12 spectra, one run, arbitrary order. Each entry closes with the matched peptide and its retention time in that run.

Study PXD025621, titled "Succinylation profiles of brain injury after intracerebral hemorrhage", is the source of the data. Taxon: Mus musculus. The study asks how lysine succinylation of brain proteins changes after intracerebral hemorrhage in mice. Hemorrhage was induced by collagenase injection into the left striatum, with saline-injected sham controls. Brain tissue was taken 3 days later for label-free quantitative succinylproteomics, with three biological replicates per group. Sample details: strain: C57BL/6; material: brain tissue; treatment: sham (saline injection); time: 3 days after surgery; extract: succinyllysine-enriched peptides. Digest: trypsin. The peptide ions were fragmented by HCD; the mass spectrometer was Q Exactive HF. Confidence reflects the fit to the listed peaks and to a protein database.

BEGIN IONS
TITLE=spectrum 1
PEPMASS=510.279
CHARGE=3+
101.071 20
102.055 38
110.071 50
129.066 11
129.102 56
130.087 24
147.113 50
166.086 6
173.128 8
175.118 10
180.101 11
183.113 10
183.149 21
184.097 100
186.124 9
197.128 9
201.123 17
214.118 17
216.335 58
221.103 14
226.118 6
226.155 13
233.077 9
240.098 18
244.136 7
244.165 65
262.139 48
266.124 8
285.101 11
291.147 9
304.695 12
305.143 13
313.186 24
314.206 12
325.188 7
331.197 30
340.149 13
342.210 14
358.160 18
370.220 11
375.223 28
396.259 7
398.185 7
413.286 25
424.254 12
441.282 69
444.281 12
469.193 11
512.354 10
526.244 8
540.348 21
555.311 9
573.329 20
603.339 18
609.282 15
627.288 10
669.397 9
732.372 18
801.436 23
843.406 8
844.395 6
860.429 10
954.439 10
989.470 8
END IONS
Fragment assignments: Imm-Q 101.07, Imm-E 102.06, y1-H2O 129.10, y1-NH3 130.09, y1 147.11, y2 262.14, internal VNV 313.19, b3-NH3 325.19, b3 342.21, y3 375.22, a4 413.29, b4-NH3 424.25, b4 441.28, a5 512.35, b5 540.35, y4 603.34, b6 669.40, y5 732.37, y6-NH3 843.41, y6 860.43, y7 989.47
Proposed peptide: KVNVVEQEK(succ)IDK (prob. 0.99)
Retention time: 9.5 min

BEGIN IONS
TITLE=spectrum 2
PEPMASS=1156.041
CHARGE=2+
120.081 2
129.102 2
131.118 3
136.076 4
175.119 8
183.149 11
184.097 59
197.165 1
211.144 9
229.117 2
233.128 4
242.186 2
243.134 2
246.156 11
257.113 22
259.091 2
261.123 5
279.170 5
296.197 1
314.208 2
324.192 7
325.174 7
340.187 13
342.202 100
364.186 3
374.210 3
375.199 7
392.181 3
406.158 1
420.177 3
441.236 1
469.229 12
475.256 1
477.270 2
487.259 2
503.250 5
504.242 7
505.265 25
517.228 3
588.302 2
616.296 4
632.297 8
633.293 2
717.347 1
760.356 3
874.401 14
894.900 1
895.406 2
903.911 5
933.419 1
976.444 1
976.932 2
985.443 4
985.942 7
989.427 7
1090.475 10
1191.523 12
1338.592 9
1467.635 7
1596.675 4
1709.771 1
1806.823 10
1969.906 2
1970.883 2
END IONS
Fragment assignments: Imm-F 120.08, Imm-Y 136.08, y1 175.12, internal PL-CO 183.15, internal PL 211.14, internal YP-CO 233.13, internal LE 243.13, y2 246.16, internal EE 259.09, internal YP 261.12, a2 314.21, b2-H2O 324.19, b2-NH3 325.17, internal PLE 340.19, b2 342.20, internal K(succ)Y-CO 364.19, internal YPL 374.21, y3 375.20, internal K(succ)Y 392.18, internal EEF 406.16, internal PLEE 469.23, a3 477.27, b3-H2O 487.26, internal YPLE 503.25, y4 504.24, b3 505.27, internal PLEEF 616.30, y5 632.30, internal PLEEFT 717.35, y6 760.36, y7 874.40, y15-H2O++ 894.90, y15-H2O++ M+1 895.41, y15++ 903.91, y16-H2O++ 976.44, y16-NH3++ 976.93, y16++ 985.44, y16++ M+1 985.94, y8 989.43, y9 1090.48, y10 1191.52, y11 1338.59, y12 1467.64, y13 1596.68, y14 1709.77, y15 1806.82
Proposed peptide: LK(succ)YPLEEFTTDNQQEEAR (prob. 0.99)
Retention time: 34.4 min

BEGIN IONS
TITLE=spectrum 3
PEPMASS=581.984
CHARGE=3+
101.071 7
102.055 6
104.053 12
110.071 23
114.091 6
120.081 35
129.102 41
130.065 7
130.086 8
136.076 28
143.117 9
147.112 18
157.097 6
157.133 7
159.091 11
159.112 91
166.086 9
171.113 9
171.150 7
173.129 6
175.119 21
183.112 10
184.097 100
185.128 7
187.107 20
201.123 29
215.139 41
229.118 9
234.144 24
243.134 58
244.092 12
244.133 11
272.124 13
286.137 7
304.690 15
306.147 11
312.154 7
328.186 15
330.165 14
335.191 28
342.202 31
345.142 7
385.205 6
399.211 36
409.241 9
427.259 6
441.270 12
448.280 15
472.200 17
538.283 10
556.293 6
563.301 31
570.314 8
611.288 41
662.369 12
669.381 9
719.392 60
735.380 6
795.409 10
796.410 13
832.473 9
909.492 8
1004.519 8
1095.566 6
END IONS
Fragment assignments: Imm-E 102.06, y1-H2O 129.10, y1-NH3 130.09, y1 147.11, a2 215.14, y2 234.14, b2 243.13, internal AGD 244.09, internal GVD 272.12, internal GDL 286.14, internal DLT-H2O 312.15, internal EVV 328.19, internal DLT 330.17, y3 335.19, b3 342.20, internal DLGV 385.21, b4 441.27, y4 448.28, internal K(succ)AGD 472.20, y11++ 538.28, internal EVVK(succ) 556.29, y5 563.30, y6 662.37, b5 669.38, y7 719.39, y8 832.47, y10 1004.52
Proposed peptide: IEVVK(succ)AGDLGVDLTSK (prob. 0.99)
Retention time: 35.0 min

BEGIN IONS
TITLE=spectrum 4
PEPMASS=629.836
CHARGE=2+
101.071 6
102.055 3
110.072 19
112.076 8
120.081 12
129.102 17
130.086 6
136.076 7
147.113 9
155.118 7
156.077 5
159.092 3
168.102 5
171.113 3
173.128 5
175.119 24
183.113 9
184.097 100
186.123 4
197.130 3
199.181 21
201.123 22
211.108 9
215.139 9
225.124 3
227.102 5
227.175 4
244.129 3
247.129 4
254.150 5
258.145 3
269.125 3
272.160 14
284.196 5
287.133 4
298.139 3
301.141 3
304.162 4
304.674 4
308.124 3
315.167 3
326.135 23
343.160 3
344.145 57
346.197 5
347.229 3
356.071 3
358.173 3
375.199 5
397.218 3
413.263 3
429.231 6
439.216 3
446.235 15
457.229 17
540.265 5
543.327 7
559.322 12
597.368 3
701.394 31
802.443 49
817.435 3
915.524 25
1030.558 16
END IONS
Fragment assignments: Imm-E 102.06, y1 175.12, internal IT-H2O 197.13, a1 201.12, internal IT 215.14, internal TAA 244.13, y2-NH3 287.13, y2 304.16, b2-H2O 326.14, b2 344.15, y3-NH3 358.17, y3 375.20, a3 429.23, b3-H2O 439.22, y4 446.24, b3 457.23, b4-H2O 540.27, y5 559.32, y7 701.39, y8 802.44, y9 915.52, y10 1030.56
Proposed peptide: K(succ)DITAALAAER (prob. 0.99)
Retention time: 24.0 min

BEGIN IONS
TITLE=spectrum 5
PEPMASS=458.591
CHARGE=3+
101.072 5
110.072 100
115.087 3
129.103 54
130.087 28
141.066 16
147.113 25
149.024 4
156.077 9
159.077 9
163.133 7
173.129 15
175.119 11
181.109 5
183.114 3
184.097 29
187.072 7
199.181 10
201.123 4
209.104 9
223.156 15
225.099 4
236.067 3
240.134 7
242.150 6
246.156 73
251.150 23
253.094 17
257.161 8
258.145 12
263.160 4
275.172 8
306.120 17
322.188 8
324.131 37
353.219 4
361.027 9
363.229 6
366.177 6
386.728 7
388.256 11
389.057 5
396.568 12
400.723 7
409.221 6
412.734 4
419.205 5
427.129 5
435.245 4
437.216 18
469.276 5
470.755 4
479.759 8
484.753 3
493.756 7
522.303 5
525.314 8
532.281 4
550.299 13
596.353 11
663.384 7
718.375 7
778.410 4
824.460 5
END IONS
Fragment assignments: Imm-Q 101.07, Imm-H 110.07, y1-H2O 129.10, y1-NH3 130.09, y1 147.11, a2 159.08, internal AH-CO 181.11, b2 187.07, internal AH 209.10, internal HL-CO 223.16, internal DH-CO 225.10, internal LQ 242.15, internal HL 251.15, internal DH 253.09, y2-H2O 257.16, y2-NH3 258.15, y4++ 263.16, y2 275.17, b3-H2O 306.12, internal AHL 322.19, b3 324.13, internal DHL 366.18, y3 388.26, y9+++ 396.57, a4 409.22, y6++ 412.73, b4-H2O 419.21, b4 437.22, y7++ 469.28, b8-H2O++ 484.75, b8++ 493.76, a5 522.30, y4 525.31, b5 550.30, y5 596.35, b6 778.41, y6 824.46
Proposed peptide: ADHLLK(succ)AHLQK (prob. 0.99)
Retention time: 9.3 min

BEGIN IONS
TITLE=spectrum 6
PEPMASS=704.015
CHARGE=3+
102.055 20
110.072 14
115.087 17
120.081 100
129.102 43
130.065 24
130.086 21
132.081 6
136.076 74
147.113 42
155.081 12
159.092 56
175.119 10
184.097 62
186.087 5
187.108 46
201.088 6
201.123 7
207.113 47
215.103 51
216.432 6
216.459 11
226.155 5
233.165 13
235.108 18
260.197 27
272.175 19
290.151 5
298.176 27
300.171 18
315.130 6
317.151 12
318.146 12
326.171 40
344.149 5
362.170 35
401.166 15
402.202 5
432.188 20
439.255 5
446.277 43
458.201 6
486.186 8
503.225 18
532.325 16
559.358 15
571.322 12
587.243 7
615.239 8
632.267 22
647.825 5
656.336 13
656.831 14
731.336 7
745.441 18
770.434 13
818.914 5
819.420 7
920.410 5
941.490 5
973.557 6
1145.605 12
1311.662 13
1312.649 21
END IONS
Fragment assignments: Imm-E 102.06, y1-H2O 129.10, y1-NH3 130.09, Imm-Y 136.08, y1 147.11, Imm-W 159.09, a2 207.11, b2 235.11, y2 260.20, internal NAE 315.13, internal PGY 318.15, internal GDK(succ) 401.17, internal PGYN 432.19, y3 446.28, internal PGYNA 503.23, y4 559.36, internal GDK(succ)W 587.24, internal PGYNAE 632.27, y5 745.44, y6 973.56, y8 1145.61
Proposed peptide: YAPGYNAEVGDK(succ)WIWLK (prob. 0.99)
Retention time: 40.4 min

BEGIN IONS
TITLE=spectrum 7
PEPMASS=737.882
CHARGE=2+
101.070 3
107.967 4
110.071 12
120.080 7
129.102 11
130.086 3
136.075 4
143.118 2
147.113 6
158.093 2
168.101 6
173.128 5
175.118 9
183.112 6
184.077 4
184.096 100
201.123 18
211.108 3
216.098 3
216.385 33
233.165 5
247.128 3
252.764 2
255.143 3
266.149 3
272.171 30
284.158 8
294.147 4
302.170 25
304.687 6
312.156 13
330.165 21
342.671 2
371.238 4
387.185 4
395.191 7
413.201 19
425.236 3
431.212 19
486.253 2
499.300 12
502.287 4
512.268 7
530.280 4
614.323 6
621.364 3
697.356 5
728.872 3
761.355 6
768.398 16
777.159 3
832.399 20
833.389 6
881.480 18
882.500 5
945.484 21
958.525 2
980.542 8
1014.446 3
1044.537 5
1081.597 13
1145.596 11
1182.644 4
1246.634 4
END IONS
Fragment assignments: Imm-Q 101.07, y1-NH3 158.09, y1 175.12, a1 201.12, y2-NH3 255.14, y2 272.17, a2 302.17, b2-H2O 312.16, b2 330.17, y3 371.24, b3-H2O 413.20, b3 431.21, y4 499.30, a4 502.29, b4-H2O 512.27, b4 530.28, y5 614.32, y6-CH4SO 697.36, prec-H2O++ 728.87, y6 761.36, y7-CH4SO 768.40, y7 832.40, y8-CH4SO 881.48, y8 945.48, y9-CH4SO 980.54, y9 1044.54, y10-CH4SO 1081.60, y10 1145.60, y11-CH4SO 1182.64, y11 1246.63
Proposed peptide: K(succ)TTVLAM(ox)DQVPR (prob. 0.99)
Retention time: 17.8 min

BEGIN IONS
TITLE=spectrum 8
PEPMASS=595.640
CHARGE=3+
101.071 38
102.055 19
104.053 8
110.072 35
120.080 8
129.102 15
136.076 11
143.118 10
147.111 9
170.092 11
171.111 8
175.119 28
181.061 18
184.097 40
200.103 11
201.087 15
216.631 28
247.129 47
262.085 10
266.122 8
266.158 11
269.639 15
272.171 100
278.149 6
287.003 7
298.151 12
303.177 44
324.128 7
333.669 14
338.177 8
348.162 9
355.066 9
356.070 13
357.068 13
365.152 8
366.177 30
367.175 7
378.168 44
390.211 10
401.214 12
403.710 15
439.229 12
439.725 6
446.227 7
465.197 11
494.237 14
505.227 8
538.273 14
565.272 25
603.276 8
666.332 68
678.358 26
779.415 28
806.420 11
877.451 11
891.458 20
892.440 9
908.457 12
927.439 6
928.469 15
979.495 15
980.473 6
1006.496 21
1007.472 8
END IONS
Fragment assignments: Imm-Q 101.07, Imm-E 102.06, Imm-H 110.07, y1 175.12, internal QA 200.10, internal AE 201.09, y4++ 269.64, y2 272.17, y5++ 298.15, internal GHE 324.13, y6++ 333.67, b2-H2O 348.16, b2 366.18, y7++ 390.21, y3 401.21, b6++ 403.71, b7++ 439.23, b3 494.24, y4 538.27, b4 565.27, y6 666.33, b5 678.36, y7 779.42, b6 806.42, b7 877.45, y8 908.46, y9 979.50, b8 1006.50
Proposed peptide: K(succ)HQALQAEIAGHEPR (prob. 0.99)
Retention time: 9.7 min

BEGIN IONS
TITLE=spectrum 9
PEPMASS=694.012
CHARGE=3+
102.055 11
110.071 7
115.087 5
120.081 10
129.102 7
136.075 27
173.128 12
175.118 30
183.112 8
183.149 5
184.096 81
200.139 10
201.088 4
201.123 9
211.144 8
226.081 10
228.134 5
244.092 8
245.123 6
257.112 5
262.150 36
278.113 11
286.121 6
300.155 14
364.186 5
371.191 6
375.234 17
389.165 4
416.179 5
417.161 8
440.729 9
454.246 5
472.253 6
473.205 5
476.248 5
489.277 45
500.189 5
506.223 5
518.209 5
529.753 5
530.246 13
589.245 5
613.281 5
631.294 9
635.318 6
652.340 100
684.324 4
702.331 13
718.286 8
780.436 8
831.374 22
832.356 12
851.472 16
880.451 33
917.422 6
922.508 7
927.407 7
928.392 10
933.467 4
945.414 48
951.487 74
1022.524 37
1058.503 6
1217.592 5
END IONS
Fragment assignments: Imm-E 102.06, Imm-Y 136.08, internal IS-CO 173.13, y1 175.12, internal IS-H2O 183.11, a2 183.15, internal NL-CO 200.14, internal AE 201.09, internal IS 201.12, b2 211.14, internal EN-H2O 226.08, internal NL 228.13, internal EN 244.09, y2-NH3 245.12, y2 262.15, internal YN 278.11, internal PMG 286.12, internal AK(succ) 300.16, internal AAK(succ) 371.19, y3 375.23, internal TAEN 416.18, internal PMGM 417.16, y6++ 440.73, y4-NH3 472.25, y7++ 476.25, y4 489.28, internal K(succ)YN 506.22, internal PMGMT 518.21, b5 530.25, internal PMGMTA 589.25, b6-H2O 613.28, b6 631.29, y5-NH3 635.32, y5 652.34, b7-H2O 684.32, b7 702.33, b8 831.37, y6 880.45, a9 917.42, b9-H2O 927.41, b9-NH3 928.39, b9 945.41, y7 951.49, y8 1022.52, b10 1058.50
Proposed peptide: LPMGMTAENLAAK(succ)YNISR (prob. 0.99)
Retention time: 36.7 min

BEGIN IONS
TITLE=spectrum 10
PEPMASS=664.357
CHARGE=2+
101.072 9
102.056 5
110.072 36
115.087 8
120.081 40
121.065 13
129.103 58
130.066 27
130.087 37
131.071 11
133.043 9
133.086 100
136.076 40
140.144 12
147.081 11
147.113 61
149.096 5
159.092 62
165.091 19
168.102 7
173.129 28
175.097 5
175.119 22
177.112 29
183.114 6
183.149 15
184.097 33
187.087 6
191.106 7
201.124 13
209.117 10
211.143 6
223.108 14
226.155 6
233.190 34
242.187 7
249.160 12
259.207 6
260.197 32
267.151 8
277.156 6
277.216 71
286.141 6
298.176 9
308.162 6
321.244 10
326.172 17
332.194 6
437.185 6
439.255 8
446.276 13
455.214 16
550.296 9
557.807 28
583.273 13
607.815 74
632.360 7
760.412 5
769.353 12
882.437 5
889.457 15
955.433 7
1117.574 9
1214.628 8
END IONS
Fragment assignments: Imm-Q 101.07, Imm-E 102.06, y1-H2O 129.10, y1-NH3 130.09, y1 147.11, Imm-W 159.09, a2 183.15, b2 211.14, y2-H2O 242.19, y2 260.20, b3 439.26, y3 446.28, internal PK(succ)E 455.21, internal PK(succ)EQ 583.27, y8++ 607.82, y4 632.36, y5 760.41, internal PK(succ)EQW 769.35, b6 882.44, y6 889.46, internal PK(succ)EQWW 955.43, y7 1117.57, y8 1214.63
Proposed peptide: IPK(succ)EQWWLK (prob. 0.99)
Retention time: 34.0 min

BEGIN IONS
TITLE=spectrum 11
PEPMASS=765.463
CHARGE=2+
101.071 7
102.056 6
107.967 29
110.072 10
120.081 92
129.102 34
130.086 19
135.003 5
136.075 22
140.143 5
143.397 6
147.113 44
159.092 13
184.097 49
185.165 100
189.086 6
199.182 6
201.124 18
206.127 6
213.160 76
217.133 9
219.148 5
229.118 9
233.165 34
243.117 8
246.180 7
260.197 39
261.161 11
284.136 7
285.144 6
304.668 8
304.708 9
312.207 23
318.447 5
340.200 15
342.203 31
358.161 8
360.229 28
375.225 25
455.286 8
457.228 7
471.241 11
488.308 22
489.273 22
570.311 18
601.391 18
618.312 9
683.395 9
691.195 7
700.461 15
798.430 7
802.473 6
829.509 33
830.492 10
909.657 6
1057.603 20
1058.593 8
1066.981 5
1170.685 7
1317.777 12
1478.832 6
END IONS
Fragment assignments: Imm-E 102.06, Imm-F 120.08, y1-H2O 129.10, y1-NH3 130.09, y1 147.11, a2 185.17, internal EV-CO 201.12, b2 213.16, internal EV 229.12, internal FL-CO 233.17, y2 260.20, internal FL 261.16, internal LK(succ) 342.20, internal K(succ)E 358.16, b3 360.23, y3 375.23, internal EVLL 455.29, internal K(succ)EV 457.23, internal LK(succ)E 471.24, y4 488.31, internal FLK(succ) 489.27, internal LK(succ)EV 570.31, y5 601.39, internal FLK(succ)E 618.31, y6 700.46, y7 829.51, y8 1057.60, y10 1317.78
Proposed peptide: LVFLK(succ)EVLLDIK (prob. 0.99)
Retention time: 53.6 min

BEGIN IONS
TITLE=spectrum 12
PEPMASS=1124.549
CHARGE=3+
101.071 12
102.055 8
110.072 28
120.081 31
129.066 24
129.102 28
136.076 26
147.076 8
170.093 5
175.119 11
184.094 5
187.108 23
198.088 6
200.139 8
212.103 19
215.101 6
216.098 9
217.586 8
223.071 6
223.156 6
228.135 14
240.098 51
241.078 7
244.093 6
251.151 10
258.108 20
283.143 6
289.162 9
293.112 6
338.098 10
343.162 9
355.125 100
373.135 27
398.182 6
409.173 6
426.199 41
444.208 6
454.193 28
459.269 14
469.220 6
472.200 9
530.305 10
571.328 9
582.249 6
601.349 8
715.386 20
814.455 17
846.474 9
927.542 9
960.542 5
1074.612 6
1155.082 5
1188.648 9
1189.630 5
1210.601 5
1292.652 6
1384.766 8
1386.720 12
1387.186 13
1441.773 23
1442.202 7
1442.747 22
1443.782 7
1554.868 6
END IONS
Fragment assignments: Imm-Q 101.07, a1 102.06, Imm-H 110.07, Imm-F 120.08, internal AG 129.07, y1 175.12, internal DV-CO 187.11, internal QS-H2O 198.09, internal VQ-CO 200.14, internal DV 215.10, internal QS 216.10, internal HL-CO 223.16, internal VQ 228.14, b2-H2O 240.10, b2-NH3 241.08, internal QD 244.09, internal HL 251.15, b2 258.11, y2 289.16, internal QDV 343.16, b3-H2O 355.13, b3 373.14, a4 444.21, b4-H2O 454.19, y4 459.27, b4 472.20, y5 530.31, b5-H2O 582.25, y6 601.35, y7 715.39, y8 814.46, y16++ 846.47, y9 927.54, y17++ 960.54, y10 1074.61, y20++ 1155.08, y11 1188.65, y21-NH3++ 1210.60, y22++ 1292.65, y13 1384.77, y14 1441.77, y25-NH3++ 1442.20, y15 1554.87
Proposed peptide: EQDVQSTFQEMEK(succ)HLGPVNFLVNAAGINR (prob. 0.99)
Retention time: 49.5 min